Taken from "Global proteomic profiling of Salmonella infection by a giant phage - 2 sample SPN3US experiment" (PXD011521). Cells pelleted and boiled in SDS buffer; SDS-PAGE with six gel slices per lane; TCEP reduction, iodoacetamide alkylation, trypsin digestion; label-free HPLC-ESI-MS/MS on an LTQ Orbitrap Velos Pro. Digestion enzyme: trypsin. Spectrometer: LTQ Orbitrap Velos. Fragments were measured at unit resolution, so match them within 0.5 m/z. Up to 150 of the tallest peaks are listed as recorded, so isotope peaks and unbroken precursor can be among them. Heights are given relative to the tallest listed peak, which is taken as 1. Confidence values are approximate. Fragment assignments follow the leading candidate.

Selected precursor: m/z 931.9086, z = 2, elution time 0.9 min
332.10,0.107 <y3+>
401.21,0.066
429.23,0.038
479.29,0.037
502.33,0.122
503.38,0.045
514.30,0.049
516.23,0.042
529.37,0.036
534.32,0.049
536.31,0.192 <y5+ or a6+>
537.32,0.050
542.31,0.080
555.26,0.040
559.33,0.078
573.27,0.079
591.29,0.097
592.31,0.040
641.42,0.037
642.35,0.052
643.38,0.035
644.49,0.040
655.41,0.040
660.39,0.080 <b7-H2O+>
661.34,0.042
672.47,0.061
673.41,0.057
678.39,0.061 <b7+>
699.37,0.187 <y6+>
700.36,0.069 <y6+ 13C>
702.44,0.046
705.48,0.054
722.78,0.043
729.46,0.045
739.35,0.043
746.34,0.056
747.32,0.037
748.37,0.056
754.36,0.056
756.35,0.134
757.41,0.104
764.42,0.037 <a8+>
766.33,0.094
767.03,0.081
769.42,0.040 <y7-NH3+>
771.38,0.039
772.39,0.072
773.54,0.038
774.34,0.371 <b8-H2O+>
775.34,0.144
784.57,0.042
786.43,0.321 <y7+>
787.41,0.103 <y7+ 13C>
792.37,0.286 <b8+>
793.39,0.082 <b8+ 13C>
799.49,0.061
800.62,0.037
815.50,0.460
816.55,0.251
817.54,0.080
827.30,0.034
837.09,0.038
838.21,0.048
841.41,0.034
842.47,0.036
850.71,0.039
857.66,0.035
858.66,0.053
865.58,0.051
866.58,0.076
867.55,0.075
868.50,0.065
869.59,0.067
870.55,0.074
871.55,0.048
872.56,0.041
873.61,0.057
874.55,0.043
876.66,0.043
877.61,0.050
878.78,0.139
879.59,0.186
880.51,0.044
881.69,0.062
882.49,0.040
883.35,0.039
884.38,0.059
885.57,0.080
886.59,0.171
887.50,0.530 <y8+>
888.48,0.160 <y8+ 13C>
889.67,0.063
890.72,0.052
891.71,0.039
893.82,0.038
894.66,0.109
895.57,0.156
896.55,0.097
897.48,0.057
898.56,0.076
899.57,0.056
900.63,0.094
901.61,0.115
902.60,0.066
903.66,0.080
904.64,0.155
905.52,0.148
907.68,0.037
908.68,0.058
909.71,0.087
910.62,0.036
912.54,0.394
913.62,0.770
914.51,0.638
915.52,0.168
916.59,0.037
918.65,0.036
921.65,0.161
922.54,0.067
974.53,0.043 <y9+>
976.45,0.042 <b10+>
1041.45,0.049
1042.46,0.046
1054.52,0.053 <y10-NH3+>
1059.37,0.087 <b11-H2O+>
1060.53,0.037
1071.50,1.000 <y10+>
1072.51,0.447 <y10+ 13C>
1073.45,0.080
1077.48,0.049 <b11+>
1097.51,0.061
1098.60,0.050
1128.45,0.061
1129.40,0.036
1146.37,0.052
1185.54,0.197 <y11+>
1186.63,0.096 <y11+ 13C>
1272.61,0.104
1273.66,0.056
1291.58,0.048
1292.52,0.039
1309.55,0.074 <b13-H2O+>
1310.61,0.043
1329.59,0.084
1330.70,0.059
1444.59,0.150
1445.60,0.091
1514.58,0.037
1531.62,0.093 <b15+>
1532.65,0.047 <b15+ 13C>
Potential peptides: {"FGTSNGNNPSTSYGFANK": 0.99}
Elemental formula: C80H115N23O29
Share of listed intensity explained: 32%
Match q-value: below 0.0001
Observed mass: 1861.803 Da
Residues the ladder does not order: F1-N7, Y13-F15, A16-K18